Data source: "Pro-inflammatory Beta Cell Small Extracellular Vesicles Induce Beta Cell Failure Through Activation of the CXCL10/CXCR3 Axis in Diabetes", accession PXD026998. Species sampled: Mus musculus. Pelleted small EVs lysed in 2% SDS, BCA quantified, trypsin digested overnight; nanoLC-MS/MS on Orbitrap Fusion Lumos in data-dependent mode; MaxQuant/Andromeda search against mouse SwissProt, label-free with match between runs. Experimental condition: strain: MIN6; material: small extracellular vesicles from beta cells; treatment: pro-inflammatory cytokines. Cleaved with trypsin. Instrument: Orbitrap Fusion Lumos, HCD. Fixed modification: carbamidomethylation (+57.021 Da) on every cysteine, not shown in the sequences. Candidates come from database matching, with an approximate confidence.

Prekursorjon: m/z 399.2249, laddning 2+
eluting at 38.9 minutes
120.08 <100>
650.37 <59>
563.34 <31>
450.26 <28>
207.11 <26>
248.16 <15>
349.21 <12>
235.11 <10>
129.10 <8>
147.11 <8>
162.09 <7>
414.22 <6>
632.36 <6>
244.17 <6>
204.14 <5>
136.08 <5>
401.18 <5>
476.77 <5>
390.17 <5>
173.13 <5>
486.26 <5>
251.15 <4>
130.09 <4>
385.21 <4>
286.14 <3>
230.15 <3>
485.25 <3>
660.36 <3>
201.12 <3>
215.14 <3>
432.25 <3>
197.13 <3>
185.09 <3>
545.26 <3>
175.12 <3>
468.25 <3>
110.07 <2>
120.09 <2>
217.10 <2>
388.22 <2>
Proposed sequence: FSITTTK
Probability correct: 99%
Molecular formula: C36H60N8O12
Calculated mass: 796.4331 Da
Explained intensity: 80%
Bond coverage: 6 of 6
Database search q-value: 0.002
Protein: Alpha-2-macroglobulin (A2M, Q7SIH1)
Position in protein: 407-413
Neutral mass: 796.435 Da
Termini: one end was not made by the enzyme
Stretches of unproven order: none
Peak identities:
120.08 <100> (immonium F)
650.37 <59> (y6)
563.34 <31> (y5)
450.26 <28> (y4)
207.11 <26> (a2)
248.16 <15> (y2)
349.21 <12> (y3)
235.11 <10> (b2)
129.10 <8> (y1-H2O)
147.11 <8> (y1)
162.09 <7> (unassigned)
414.22 <6> (unassigned)
632.36 <6> (y6-H2O)
244.17 <6> (unassigned)
204.14 <5> (unassigned)
136.08 <5> (unassigned)
401.18 <5> (unassigned)
476.77 <5> (unassigned)
390.17 <5> (unassigned)
173.13 <5> (int(SI-CO))
486.26 <5> (unassigned)
251.15 <4> (unassigned)
130.09 <4> (y1-NH3)
385.21 <4> (unassigned)
286.14 <3> (unassigned)
230.15 <3> (y2-H2O)
485.25 <3> (unassigned)
660.36 <3> (unassigned)
201.12 <3> (int(SI))
215.14 <3> (int(IT))
432.25 <3> (y4-H2O)
197.13 <3> (int(IT-H2O))
185.09 <3> (unassigned)
545.26 <3> (unassigned)
175.12 <3> (unassigned)
468.25 <3> (unassigned)
110.07 <2> (unassigned)
120.09 <2> (unassigned)
217.10 <2> (b2-H2O)
388.22 <2> (unassigned)